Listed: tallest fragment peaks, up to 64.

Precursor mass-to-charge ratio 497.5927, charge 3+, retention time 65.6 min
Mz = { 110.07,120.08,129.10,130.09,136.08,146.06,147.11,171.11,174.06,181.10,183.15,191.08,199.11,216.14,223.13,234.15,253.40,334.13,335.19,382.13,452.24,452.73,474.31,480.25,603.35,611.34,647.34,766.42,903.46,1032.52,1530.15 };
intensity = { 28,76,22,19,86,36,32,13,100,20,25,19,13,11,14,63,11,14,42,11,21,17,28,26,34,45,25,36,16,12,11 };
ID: TPIFEHYEVISR - 99%
Mods: none
Elemental formula: C69H103N17O20
Calculated monoisotopic mass: 1489.7565 Da
Precursor mass error: -0.2 ppm
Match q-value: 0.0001
Residues whose order the peaks leave open: T1-P2, I3-F4, V9-R12
Annotation: imm. H 110.07 | imm. F 120.08 | imm. Y 136.08 | a2 171.11 | b2-H2O 181.10 | b2 199.11 | y7²⁺ 452.24 | y4 474.31 | y5 603.35 | y6 766.42 | y7 903.46 | y8 1032.52

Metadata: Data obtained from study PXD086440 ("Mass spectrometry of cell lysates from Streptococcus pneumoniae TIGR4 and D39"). The study's record names Streptococcus pneumoniae TIGR4 and Streptococcus pneumoniae D39. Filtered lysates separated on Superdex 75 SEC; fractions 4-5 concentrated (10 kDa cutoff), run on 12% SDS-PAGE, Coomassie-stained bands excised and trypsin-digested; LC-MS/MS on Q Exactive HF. The protease used was trypsin. Recorded on Q Exactive HF.